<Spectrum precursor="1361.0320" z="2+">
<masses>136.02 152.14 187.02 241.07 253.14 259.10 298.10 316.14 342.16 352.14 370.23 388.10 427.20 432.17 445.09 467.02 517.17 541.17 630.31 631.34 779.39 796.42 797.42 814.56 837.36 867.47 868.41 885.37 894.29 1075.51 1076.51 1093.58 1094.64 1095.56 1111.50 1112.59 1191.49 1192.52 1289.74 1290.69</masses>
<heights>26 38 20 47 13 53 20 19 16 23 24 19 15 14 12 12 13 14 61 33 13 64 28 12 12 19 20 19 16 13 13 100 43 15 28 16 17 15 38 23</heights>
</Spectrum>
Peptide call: GEEEEEEEEDEPVPEAPS(+79.97)PTQER (confident, 98%)
Chemical formula: C107H162N27O54P; Calculated monoisotopic mass: 2720.0498 Da; Explained intensity: 50%; Backbone bonds with an ion: 7 of 22; From protein: CAP-Gly domain-containing linker protein 3 (Clip3, B9EHT4); Position in protein: 15-37; Measured neutral mass: 2720.049 Da; Order taken from the database: G1-E2, E5-V13, P14-A16, P17-S18, P19-T20, Q21-R23
Peak annotations: 432.17: y3+, 630.31: y5+, 894.29: y7+, 1191.49: y10+, 187.02: b2+, 316.14: b3+, 445.09: b4+, 779.39: y6-H2O+, 796.42: y7-H3PO4+, 867.47: y8-H3PO4+, 1093.58: y10-H3PO4+, 1289.74: y12-H3PO4+, 298.10: b3-H2O+, 427.20: b4-H2O+, 631.34: y5+ 13C, 1094.64: y10-H3PO4+ 13C

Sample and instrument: Sample: Mus musculus. Acquisition instrument: Orbitrap Fusion Lumos. Fragment masses are of low resolution, good to about 0.5 m/z.